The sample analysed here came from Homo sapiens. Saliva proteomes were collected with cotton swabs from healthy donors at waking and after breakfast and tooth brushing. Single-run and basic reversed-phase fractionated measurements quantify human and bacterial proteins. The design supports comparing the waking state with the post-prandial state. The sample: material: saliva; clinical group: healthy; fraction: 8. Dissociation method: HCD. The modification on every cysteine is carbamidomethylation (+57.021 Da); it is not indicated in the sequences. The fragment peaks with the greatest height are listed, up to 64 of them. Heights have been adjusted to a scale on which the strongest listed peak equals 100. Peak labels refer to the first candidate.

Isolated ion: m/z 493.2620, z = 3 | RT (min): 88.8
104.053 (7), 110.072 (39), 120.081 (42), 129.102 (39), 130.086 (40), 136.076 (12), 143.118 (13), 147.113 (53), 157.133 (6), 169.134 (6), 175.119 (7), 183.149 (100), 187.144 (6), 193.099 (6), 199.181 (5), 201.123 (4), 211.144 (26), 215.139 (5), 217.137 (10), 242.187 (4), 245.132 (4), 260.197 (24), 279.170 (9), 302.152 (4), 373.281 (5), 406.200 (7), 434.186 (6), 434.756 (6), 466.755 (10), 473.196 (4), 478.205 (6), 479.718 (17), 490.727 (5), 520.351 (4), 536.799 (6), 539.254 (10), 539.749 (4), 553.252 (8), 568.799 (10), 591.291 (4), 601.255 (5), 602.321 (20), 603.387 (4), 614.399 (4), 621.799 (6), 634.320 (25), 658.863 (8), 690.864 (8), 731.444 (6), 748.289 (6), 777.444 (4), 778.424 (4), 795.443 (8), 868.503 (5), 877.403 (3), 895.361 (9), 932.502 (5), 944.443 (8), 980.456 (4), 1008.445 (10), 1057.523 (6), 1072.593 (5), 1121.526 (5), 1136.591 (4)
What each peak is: y1 +K (147.113) | y2 +L (260.197) | y3 +L (373.281) | y3^2 (187.144) | y4 +F (520.351) | y6 +QM[Oxidation] (795.443) | y7 +H (932.502) | y7^2 (466.755) | y9 +GF (1136.591) | y9^2 (568.799) | y10^2 +M (634.320) | y11^2 +I (690.864) | b2 +PI (211.144) | b7^2 (406.200) | b8^2 +M[Oxidation] (479.718) | b9^2 +F (553.252) | y1-18 (129.102) | y1-17 (130.086) | y2-18 (242.187) | y5-64 (603.387) | y6-64 (731.444) | y6-17 (778.424) | y7-64 (868.503) | y7-64^2 (434.756) | y9-64 (1072.593) | y9-64^2 (536.799) | y10-64^2 (602.321) | y11-64^2 (658.863) | a2 (183.149) | int(IM-28) (217.137) | int(IM) (245.132) | int(IMG) (302.152) | int(MGFH) (473.196) | M immonium (104.053) | H immonium (110.072) | F immonium (120.081)
What it could be:
- PIMGFHQM[Oxidation]FLLK, 99%
PTMs: oxidation on M8; Elemental formula: C70H108N16O15S2; Calculated monoisotopic mass: 1476.7621 Da; Precursor mass error: +1.4 ppm; Share of listed intensity explained: 77%; Bond coverage: 10 of 11; Protein's organism: Homo sapiens; Order taken from the database: G4-F5